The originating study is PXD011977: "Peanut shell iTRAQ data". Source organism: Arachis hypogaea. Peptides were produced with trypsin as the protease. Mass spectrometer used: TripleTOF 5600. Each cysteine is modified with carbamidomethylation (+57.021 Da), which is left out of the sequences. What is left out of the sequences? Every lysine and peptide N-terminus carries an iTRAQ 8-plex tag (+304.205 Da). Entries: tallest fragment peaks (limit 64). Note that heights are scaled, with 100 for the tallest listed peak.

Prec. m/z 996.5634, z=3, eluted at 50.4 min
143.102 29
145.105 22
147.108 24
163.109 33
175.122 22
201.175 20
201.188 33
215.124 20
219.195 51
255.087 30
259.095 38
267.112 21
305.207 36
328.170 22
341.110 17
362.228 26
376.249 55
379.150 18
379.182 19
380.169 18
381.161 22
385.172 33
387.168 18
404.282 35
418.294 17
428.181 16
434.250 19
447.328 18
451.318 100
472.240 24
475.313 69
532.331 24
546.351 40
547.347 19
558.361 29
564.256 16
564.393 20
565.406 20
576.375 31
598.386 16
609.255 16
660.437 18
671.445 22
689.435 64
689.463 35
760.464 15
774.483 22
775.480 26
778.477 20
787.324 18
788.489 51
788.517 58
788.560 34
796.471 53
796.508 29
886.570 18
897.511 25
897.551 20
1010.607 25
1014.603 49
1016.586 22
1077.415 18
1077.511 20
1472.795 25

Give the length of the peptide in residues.
A total of 21 residues.

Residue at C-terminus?
Lysine (K)

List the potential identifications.
1. AVTLVPEPFTM(ox)ENDLLTPTFK (confidence 0.99)

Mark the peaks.
ion	m/z
y1	451.318
b2	475.313
b5	788.517
b1	376.249
y4	796.471
b7	1014.603
b4	689.463
b3	576.375
b3-H2O	558.361
y6	1010.607
b4-H2O	671.445
y4-H2O	778.477
y5	897.551
a2	447.328
y2	598.386

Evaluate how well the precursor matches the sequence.
Calculated m/z 996.5468 implies an error of +16.6 ppm.

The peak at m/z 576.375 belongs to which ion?
m/z 576.375 is b3: the first 3 residues (AVT), charge 1+.

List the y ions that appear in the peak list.
y1, y2, y4, y5 and y6.